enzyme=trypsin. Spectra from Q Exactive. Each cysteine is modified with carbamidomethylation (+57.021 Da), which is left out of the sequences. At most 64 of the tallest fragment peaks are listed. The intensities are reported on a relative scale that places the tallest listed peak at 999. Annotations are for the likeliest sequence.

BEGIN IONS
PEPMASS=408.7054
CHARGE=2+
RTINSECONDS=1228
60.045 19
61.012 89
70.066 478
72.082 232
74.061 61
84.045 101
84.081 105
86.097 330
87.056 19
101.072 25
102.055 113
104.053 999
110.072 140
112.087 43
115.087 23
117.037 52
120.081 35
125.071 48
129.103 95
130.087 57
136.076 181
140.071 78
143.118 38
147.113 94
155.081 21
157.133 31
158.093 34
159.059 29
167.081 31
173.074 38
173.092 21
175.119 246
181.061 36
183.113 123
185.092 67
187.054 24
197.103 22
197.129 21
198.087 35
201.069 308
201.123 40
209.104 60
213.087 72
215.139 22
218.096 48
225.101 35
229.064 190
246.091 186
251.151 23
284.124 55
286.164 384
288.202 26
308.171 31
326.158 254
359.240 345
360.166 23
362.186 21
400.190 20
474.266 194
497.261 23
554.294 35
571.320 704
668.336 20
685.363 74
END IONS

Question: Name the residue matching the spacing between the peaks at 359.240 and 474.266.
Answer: The gap comes to 115.026. The residue that fits is aspartate (D), residue mass 115.027.

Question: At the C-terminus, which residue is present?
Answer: Arginine [R].

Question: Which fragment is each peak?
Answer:
| m/z | ion |
|---|---|
| 175.119 | y1 +R |
| 288.202 | y2 +L |
| 359.240 | y3 +A |
| 474.266 | y4 +D |
| 571.320 | y5 +P |
| 286.164 | y5 2+ |
| 685.363 | y6 +N |
| 246.091 | b2 +MN |
| 158.093 | y1-NH3 |
| 554.294 | y5-NH3 |
| 668.336 | y6-NH3 |
| 229.064 | b2-NH3 |
| 218.096 | a2 |
| 400.190 | p-NH3 2+ |
| 185.092 | internal PD-CO |
| 213.087 | internal PD |
| 284.124 | internal PDA |
| 70.066 | immonium P |
| 86.097 | immonium L/I |
| 87.056 | immonium N |
| 104.053 | immonium M |
| 112.087 | immonium R-NH3 |

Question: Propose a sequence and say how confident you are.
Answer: MNPDALR, 99%

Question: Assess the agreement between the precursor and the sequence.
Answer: The expected m/z is 408.7053, making the error +0.3 ppm.

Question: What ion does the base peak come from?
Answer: m/z 104.053 represents immonium M, namely the immonium ion of methionine.